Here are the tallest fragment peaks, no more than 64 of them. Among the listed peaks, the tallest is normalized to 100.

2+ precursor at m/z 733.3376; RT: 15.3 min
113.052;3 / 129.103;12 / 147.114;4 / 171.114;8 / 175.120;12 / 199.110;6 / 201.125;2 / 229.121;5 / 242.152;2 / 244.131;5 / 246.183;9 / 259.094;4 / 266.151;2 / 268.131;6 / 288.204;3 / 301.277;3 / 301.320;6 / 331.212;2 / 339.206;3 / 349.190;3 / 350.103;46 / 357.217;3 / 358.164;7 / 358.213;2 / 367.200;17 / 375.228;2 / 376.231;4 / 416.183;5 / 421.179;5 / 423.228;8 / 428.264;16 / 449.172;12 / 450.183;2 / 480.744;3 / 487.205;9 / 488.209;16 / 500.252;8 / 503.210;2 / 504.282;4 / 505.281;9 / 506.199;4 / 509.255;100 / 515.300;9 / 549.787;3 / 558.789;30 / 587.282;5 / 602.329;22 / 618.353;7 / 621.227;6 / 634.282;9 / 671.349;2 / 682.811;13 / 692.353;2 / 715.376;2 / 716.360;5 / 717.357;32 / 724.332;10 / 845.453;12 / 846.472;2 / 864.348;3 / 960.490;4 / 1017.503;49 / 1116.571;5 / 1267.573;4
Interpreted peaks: y1 +R at 175.120; y3 +GV at 331.212; y4 +P at 428.264; y5 +S at 515.300; y6 +S at 602.329; y7 +D at 717.357; y8 +K at 845.453; y8++ at 423.228; y9++ +D at 480.744; y10 +G at 1017.503; y10++ at 509.255; y11 +V at 1116.571; y11++ at 558.789; y12 +C[Trioxidation] at 1267.573; y12++ at 634.282; y13++ +P at 682.811; b2 +TP at 199.110; b3 +C[Trioxidation] at 350.103; b4 +V at 449.172; b5 +G at 506.199; b6 +D at 621.227; b8 +KD at 864.348; y10-H2O++ at 500.252; y11-H2O++ at 549.787; a2 at 171.114; a4 at 421.179; precursor-H2O++ at 724.332; int. DK at 244.131; int. GDKD at 416.183
Plausible peptides:
1. TPC[Trioxidation]VGDKDSSPGVR | high
Modified residues: trioxidation on C3
Molecular formula: C57H96N18O25S
Theoretical neutral mass: 1464.6515 Da
Species: Homo sapiens
Precursor neutral mass: 1464.661 Da
Order not fixed by the main ion series: G12-V13

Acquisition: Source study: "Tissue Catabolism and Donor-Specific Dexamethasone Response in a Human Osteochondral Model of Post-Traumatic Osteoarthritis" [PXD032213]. Derived from Homo sapiens. Conditions of this sample: material: explant culture medium; clinical group: normal (Collins grade 0-1); treatment: mechanical injury + TNF-alpha/IL-6/sIL-6R; dose: 60% strain impact; 25 ng/mL TNF-alpha + 50 ng/mL IL-6 + 250 ng/mL sIL-6R; time: pooled medium days 3-21; medium: low-glucose phenol red-free DMEM. Cleaved with trypsin. Which instrument and fragmentation? Q Exactive HF-X and HCD.